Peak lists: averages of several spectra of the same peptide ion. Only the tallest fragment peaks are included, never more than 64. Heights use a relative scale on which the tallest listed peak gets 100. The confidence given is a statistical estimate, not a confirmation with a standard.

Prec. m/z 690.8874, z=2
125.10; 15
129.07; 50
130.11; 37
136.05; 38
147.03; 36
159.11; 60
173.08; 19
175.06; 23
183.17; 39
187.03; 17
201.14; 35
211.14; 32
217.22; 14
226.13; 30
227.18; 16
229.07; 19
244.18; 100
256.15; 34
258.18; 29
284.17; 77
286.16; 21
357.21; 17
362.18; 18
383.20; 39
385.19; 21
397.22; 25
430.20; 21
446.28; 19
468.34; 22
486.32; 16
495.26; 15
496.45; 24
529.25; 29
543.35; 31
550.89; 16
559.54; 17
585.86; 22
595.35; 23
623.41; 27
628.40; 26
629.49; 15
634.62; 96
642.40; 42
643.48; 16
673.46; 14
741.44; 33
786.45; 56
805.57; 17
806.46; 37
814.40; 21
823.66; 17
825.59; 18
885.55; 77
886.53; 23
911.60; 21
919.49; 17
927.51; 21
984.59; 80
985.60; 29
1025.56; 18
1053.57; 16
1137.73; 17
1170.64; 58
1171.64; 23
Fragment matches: y1 +K = 147.03, y2 +P = 244.18, y3 +L = 357.21, y4 +E = 486.32, y5 +H = 623.41, y6 +Y = 786.45, y7 +V = 885.55, y8 +V = 984.59, y9 +W = 1170.64, y9^2+ = 585.86, y10^2+ +P = 634.62, b2 +LP = 211.14, b3 +W = 397.22, b4 +V = 496.45, b5 +V = 595.35, b9 = 1137.73, y1-H2O = 129.07, y2-H2O = 226.13, a2 = 183.17, a4 or y4-H2O = 468.34, imm Y = 136.05, imm W = 159.11, y7 M+1 = 886.53, y8 M+1 = 985.60, y9 M+1 = 1171.64
Proposed sequence: LPWVVYHELPK
Est. probability: 0.99
Alternative assignments: nothing close
Modified residues: none; Calculated mass: 1379.7602 Da; Bond coverage: 10 of 10; Stretches of unproven order: none

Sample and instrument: The material is from Zea mays. Peptides were fragmented with HCD. The fragment scans are low resolution (about ±0.5 m/z).